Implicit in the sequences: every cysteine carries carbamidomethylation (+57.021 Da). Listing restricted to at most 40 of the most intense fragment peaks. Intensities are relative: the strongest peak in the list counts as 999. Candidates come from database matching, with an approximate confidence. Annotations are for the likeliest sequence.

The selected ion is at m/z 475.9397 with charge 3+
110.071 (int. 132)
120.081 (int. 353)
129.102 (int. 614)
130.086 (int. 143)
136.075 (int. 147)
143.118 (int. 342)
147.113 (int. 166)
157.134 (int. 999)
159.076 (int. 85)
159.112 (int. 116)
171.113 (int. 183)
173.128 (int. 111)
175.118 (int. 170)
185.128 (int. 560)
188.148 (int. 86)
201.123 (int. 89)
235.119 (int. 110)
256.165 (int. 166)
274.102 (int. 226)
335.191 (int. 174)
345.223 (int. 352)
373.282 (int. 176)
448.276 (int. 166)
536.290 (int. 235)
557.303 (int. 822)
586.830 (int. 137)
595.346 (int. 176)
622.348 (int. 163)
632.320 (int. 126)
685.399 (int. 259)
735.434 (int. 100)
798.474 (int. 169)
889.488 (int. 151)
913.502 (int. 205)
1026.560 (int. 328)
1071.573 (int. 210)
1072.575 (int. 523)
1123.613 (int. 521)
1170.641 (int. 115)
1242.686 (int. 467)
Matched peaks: 175.118: y1, 345.223: y3, 557.303: y5, 685.399: y6, 798.474: y7, 913.502: y8, 1071.573: y10, 536.290: y10++, 1170.641: y11, 185.128: b2, 256.165: b3, 157.134: a2, 143.118: internal AV-CO, 159.076: internal SA, 171.113: internal AV, 274.102: internal SAD
Possible sequences:
- ALAVSADLKPN(+0.98)GIR [0.98]
Mass error: -1.0 ppm
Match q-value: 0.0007
Order not shown by the fragments: A1-L2, S5-A6, P10-N11, G12-I13

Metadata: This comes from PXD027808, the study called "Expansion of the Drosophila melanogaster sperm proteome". Sample source (organism): Drosophila melanogaster. Sample details: strain: w1118; material: sperm from seminal vesicles; time: 7 days old; medium: cornmeal medium. Digestion of the proteins employed trypsin. Mass spectrometer used: Q Exactive.